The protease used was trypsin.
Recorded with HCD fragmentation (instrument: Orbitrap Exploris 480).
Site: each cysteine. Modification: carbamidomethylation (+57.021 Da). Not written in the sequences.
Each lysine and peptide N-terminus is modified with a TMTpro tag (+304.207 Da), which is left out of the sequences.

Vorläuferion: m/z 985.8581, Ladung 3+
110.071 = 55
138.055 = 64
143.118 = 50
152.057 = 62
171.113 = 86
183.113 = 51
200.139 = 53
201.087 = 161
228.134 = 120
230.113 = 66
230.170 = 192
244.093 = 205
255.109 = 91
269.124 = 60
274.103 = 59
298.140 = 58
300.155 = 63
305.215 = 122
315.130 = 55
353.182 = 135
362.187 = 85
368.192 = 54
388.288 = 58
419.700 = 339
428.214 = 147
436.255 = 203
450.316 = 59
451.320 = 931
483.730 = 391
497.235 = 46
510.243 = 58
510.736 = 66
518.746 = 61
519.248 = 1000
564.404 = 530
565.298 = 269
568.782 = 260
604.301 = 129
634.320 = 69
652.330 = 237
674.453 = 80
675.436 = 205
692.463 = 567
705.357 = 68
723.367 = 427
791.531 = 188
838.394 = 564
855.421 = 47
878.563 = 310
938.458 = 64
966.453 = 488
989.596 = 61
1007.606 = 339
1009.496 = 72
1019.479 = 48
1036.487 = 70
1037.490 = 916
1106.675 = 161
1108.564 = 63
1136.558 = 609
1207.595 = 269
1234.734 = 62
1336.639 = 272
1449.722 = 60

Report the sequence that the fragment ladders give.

A neutral mass of 2954.552 Da follows from the precursor at m/z 985.8581 with charge 3+.

y ladder from the C-terminus, baseline water + proton = 19.018:
y1 451.320: +432.302 = K(+304.21)
y2 564.404: +113.084 = L/I
y3 692.463: +128.059 = Q
y4 791.531: +99.068 = V
y5 878.563: +87.032 = S
y6 1007.606: +129.043 = E
y7 1106.675: +99.069 = V
y8 1234.734: +128.059 = Q
What is left from the last y ion to MH+: 1720.83 = a gap, not read here

b ladder, read from the N-terminal end, beginning with a proton (1.007):
b1 436.255: +435.248 = M with the terminal +304.21
b2 565.298: +129.043 = E
b3 652.330: +87.032 = S
b4 723.367: +71.037 = A
b5 838.394: +115.027 = D
b6 966.453: +128.059 = Q
b7 1037.490: +71.037 = A
b8 1136.558: +99.068 = V
b9 1207.595: +71.037 = A
b10 1336.639: +129.044 = E
b11 1449.722: +113.083 = L/I

From b 1449.722, y 1234.734 and the neutral mass: 272.11 = a gap, not read here

So far the sequence reads MESADQAVAEL[272.11]QVESVQLK, with masses in place of the unread parts. I and L are not distinguished.

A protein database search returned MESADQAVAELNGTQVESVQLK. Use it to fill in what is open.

NGT accounts for the 272.11 gap (calc. 272.112).
The peptide's calculated mass is 2954.552 Da.

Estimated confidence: 0.99
Identified fragments:
- 451.320: y1
- 564.404: y2
- 692.463: y3
- 791.531: y4
- 878.563: y5
- 1007.606: y6
- 1106.675: y7
- 1234.734: y8
- 436.255: b1
- 565.298: b2
- 652.330: b3
- 723.367: b4
- 838.394: b5
- 966.453: b6
- 1037.490: b7
- 1136.558: b8
- 1207.595: b9
- 1336.639: b10
- 1449.722: b11
- 674.453: y3-H2O
- 675.436: y3-NH3
- 989.596: y6-H2O
- 634.320: b3-H2O
- 705.357: b4-H2O
- 1019.479: b7-H2O
- 938.458: a6
- 1009.496: a7
- 1108.564: a8
- 143.118: internal AV-CO
- 171.113: internal AV
- 200.139: internal LN-CO
- 201.087: internal AE
- 228.134: internal LN
- 230.113: internal TQ
- 244.093: internal DQ
- 274.103: internal SAD
- 300.155: internal VAE
- 315.130: internal ADQ
- 428.214: internal AELN
- 305.215: cleaved tag